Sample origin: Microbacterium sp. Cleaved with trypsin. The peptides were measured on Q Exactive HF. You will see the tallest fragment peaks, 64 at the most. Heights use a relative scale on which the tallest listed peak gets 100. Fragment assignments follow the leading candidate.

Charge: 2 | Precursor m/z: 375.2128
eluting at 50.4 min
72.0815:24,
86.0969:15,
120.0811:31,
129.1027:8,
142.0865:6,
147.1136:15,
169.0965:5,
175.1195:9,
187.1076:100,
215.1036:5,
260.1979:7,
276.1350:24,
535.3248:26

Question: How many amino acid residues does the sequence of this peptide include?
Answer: The peptide is 7 residues long.

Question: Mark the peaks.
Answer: 72.0815 [immonium V], 86.0969 [immonium L/I], 120.0811 [immonium F], 129.1027 [y1-18], 147.1136 [y1], 187.1076 [a2], 215.1036 [b2], 260.1979 [y2], 276.1350 [internal GAF], 535.3248 [y5]

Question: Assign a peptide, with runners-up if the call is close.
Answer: DVGAFLK
Assignment confidence: fairly high

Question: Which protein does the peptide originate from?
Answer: ABC transporter permease (NMQ05_16045, A0ACD4B5G1, Microbacterium maritypicum), residues 27 to 33 (not unique: other genes encoding it, 1).

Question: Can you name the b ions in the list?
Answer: b2.

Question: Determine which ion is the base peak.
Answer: The signal at m/z 187.1076 is annotated a2: the first 2 residues (DV), charge 1+, minus CO.